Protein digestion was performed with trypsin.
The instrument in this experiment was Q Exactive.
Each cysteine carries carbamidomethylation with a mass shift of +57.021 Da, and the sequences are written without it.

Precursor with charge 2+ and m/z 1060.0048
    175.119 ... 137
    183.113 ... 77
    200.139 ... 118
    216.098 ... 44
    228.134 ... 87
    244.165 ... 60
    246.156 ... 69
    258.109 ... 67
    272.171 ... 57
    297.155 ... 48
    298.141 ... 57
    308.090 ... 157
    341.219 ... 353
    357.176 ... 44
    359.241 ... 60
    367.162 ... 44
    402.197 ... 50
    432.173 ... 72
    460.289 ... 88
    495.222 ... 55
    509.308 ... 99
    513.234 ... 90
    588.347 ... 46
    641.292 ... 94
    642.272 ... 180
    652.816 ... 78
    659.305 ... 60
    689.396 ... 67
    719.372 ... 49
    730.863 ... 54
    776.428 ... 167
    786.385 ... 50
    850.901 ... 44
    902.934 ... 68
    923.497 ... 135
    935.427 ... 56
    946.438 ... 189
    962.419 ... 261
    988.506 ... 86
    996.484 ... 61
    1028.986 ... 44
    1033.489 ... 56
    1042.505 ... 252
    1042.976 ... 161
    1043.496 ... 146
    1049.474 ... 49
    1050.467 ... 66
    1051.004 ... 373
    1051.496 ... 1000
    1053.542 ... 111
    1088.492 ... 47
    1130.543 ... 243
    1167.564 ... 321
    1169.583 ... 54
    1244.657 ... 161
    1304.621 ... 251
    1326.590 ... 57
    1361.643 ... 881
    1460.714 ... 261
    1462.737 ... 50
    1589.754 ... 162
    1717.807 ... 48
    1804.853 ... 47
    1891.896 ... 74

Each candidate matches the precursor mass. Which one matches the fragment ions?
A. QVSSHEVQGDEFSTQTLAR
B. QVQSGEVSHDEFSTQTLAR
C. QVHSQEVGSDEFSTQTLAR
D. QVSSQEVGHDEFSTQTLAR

The answer is D.

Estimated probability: 99%
Explained peaks:
- 175.119: y1
- 200.139: a2
- 216.098: int. SQ
- 228.134: b2
- 246.156: y2
- 258.109: int. QE
- 297.155: b3-H2O
- 298.141: b3-NH3
- 357.176: int. QEV
- 359.241: y3
- 402.197: b4
- 432.173: int. SSQE
- 460.289: y4
- 513.234: b5-NH3
- 588.347: y5
- 641.292: b6-H2O
- 642.272: b6-NH3
- 652.816: y11 2+
- 659.305: b6
- 689.396: y6
- 730.863: y13 2+
- 776.428: y7
- 786.385: y14-H2O 2+
- 850.901: y15-NH3 2+
- 902.934: y16 2+
- 923.497: y8
- 935.427: b9-NH3
- 946.438: y17 2+
- 1049.474: b10-H2O
- 1051.004: precursor-H2O 2+
- 1051.496: precursor-NH3 2+
- 1167.564: y10
- 1304.621: y11
- 1361.643: y12
- 1460.714: y13
- 1589.754: y14
- 1717.807: y15
- 1804.853: y16
- 1891.896: y17